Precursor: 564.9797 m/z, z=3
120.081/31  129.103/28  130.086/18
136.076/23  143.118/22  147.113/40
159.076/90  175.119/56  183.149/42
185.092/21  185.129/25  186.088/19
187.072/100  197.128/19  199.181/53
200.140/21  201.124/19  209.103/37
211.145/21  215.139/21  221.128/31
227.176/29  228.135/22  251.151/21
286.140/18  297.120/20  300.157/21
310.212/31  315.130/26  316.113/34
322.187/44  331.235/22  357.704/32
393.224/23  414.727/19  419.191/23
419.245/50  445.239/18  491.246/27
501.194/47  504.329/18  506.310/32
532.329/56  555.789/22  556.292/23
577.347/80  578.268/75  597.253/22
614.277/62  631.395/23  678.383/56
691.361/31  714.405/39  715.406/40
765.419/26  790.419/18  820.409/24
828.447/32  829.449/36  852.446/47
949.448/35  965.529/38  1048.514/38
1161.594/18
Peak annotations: 147.11 -> y1 +K | 491.25 -> y4 +SQE | 691.36 -> y6 +IS | 820.41 -> y7 +E | 949.45 -> y8 +E | 1048.51 -> y9 +V | 1161.59 -> y10 +I | 790.42 -> y14²⁺ | 211.15 -> b2 +IP | 532.33 -> b5 +IAH | 129.10 -> y1-H2O | 130.09 -> y1-NH3 | 183.15 -> a2 | 504.33 -> a5 | 322.19 -> IAH internal | 631.40 -> PIAHIV internal
Possible identities:
1. IPIAHIVEEISSQEK: firm, 99%
PTMs: none | Formula: C75H125N19O25 | Calculated monoisotopic mass: 1691.9094 Da | Precursor mass error: +4.6 ppm | Intensity explained: 22% | Cleavages seen: 9 of 14 | Protein: Methyl-CpG binding protein 2/3 C-terminal domain-containing protein (mbd-2, G5ECR1) | Location: 179-193 | Measured neutral mass: 1691.917 Da

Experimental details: Organisms in this study: Caenorhabditis elegans and Homo sapiens. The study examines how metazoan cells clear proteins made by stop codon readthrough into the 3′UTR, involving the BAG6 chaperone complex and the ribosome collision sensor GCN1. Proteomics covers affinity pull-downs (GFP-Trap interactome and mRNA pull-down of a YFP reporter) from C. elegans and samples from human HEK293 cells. enzyme=trypsin. Spectra from Q Exactive HF, fragmentation method HCD.